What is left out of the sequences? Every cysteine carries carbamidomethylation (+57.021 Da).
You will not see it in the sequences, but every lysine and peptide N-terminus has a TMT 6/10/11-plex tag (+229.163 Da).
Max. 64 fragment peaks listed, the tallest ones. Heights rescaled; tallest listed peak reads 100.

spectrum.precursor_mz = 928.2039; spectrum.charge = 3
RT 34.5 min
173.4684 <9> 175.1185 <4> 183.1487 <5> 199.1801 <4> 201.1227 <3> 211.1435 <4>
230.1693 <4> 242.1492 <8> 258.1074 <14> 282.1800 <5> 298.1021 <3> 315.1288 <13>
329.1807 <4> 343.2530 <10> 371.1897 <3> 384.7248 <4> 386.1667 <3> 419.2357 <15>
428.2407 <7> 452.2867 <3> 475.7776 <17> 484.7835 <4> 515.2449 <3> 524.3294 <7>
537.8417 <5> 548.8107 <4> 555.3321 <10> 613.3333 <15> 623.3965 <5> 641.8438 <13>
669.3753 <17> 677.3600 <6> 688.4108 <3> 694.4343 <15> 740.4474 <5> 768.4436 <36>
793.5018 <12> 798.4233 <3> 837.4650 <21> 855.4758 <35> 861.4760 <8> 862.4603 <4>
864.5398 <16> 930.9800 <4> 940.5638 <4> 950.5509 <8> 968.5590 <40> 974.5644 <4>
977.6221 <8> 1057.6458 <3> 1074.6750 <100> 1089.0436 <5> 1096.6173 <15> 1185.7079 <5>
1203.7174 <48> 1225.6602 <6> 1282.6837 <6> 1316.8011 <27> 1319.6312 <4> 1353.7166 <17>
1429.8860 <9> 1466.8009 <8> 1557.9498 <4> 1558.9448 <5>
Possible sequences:
1. LPDNVSLQEGALIEPLAVAVHIVR, almost certain
Formula: C123[13C]4H213N32[15N]O36 | Monoisotopic mass: 2781.5956 Da | Precursor error: -2.0 ppm | Matched intensity: 81% | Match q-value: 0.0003 | From protein: L-arabinitol 4-dehydrogenase (CTHT_0073860, G0SHY8) | Position in protein: 142-165 | Order not shown by the fragments: P2-D3, H21-V23
Assignments:
y10: 1074.6750
y11: 1203.7174
b7: 968.5590
b5: 768.4436
b6: 855.4758
y12: 1316.8011
b6-H2O: 837.4650
b4: 669.3753
b11: 1353.7166
y8: 864.5398
y6: 694.4343
b8: 1096.6173
internal QE: 258.1074
internal QEG: 315.1288
y7: 793.5018
b1: 343.2530
b3: 555.3321
y13: 1429.8860
b7-H2O: 950.5509
b12: 1466.8009
y9: 977.6221
internal LQ: 242.1492
y4: 524.3294
b9: 1225.6602
b10: 1282.6837
y10^2: 537.8417
y5: 623.3965
y11-H2O: 1185.7079
a5: 740.4474
internal PL-CO: 183.1487
y15 isotope: 1558.9448
internal PLA: 282.1800
y15: 1557.9498
internal PL: 211.1435
whole tag: 230.1693
y1: 175.1185
internal SLQ: 329.1807
a7: 940.5638
internal SL: 201.1227
internal QEGA: 386.1667
internal LQE: 371.1897
y10-NH3: 1057.6458
internal PLAVA: 452.2867

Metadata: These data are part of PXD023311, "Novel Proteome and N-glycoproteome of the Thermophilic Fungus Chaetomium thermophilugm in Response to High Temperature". The sample was prepared from Thermochaetoides thermophila. The sample: strain: CGMCC 3.17990; material: mycelium; medium: CCM medium; time: 3 days growth; temperature: 30, 50 and 55 °C mixed in one TMT set; fraction: 13. The digestion used trypsin. For these measurements the instrument was Q Exactive Plus and fragmentation was done by HCD.